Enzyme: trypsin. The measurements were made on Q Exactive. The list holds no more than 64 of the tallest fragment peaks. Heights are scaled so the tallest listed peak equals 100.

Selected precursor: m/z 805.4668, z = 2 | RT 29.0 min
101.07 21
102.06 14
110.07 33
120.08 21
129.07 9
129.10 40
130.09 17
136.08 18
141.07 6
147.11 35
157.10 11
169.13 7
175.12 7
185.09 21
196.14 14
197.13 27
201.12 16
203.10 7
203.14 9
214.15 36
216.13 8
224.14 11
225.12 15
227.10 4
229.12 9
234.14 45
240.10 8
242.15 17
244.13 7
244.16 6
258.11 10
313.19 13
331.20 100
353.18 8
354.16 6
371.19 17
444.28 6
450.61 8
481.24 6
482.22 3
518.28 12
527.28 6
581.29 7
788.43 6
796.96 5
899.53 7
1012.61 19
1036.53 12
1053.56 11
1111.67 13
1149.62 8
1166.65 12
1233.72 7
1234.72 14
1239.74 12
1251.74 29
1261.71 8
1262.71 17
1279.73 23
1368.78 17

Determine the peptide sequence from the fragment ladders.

Precursor at m/z 805.4668 and 2+, hence neutral mass 1608.919 Da.

From a start of water plus a proton (19.018), the y ions read from the C-terminal end:
y1 147.11: +128.09 = K
y2 234.14: +87.03 = S
y3 331.20: +97.06 = P
y4 444.28: +113.08 = L/I
y? 899.53: +455.25 = a gap (residues unknown)
y? 1012.61: +113.08 = L/I
y? 1111.67: +99.06 = V
y? 1239.74: +128.07 = Q
y? 1368.78: +129.04 = E
Subtract the last y ion from the whole peptide (MH+): 241.15 = a mass that would fit L/I + Q

b series (read from the N-terminus; start 1.007, a proton):
b2 242.15: +241.14 = a mass that would fit L/I + Q
b3 371.19: +129.04 = E
b? 1053.56: +682.37 = a gap (residues unknown)
b? 1166.65: +113.09 = L/I
b? 1279.73: +113.08 = L/I
Step from the final b ion to the whole peptide (MH+ - H2O): 312.19 = a gap consistent with R + R

Across the two ladders, b 1053.56 to the complement of y 899.53: 342.16 = a gap (residues unknown)

These singly charged ions give only part of the sequence: {241.14}EQVL{342.16}LLPSK. L is written for L/I.

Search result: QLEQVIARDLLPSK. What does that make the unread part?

QL accounts for the 241.14 gap (calc. 241.143).
ARD accounts for the 342.16 gap (calc. 342.165).
Calculated mass 1608.920 Da; observed 1608.919 Da.

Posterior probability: 99%
Peak assignments: 331.20 is y3, 234.14 is y2, 129.10 is y1-H2O, 214.15 is a2, 147.11 is y1, 1251.74 is a11, 1279.73 is b11, 101.07 is a1, 185.09 is int(PS), 1012.61 is y9, 1368.78 is y12, 1262.71 is b11-NH3, 130.09 is y1-NH3, 242.15 is b2, 371.19 is b3, 201.12 is int(DL-CO), 225.12 is b2-NH3, 102.06 is Imm-E, 313.19 is y3-H2O, 1111.67 is y10, 518.28 is b9-H2O^2, 1239.74 is y11, 1036.53 is b9-NH3, 1166.65 is b10, 157.10 is int(PS-CO), 224.14 is b2-H2O, 1053.56 is b9, 258.11 is int(EQ), 229.12 is int(DL), 216.13 is y2-H2O, 353.18 is b3-H2O, 240.10 is int(EQ-H2O), 1261.71 is b11-H2O, 1149.62 is b10-NH3, 581.29 is b5-NH3, 899.53 is y8, 444.28 is y4, 354.16 is b3-NH3, 527.28 is b9^2, 481.24 is b4-H2O, 796.96 is precursor-NH3^2, 482.22 is b4-NH3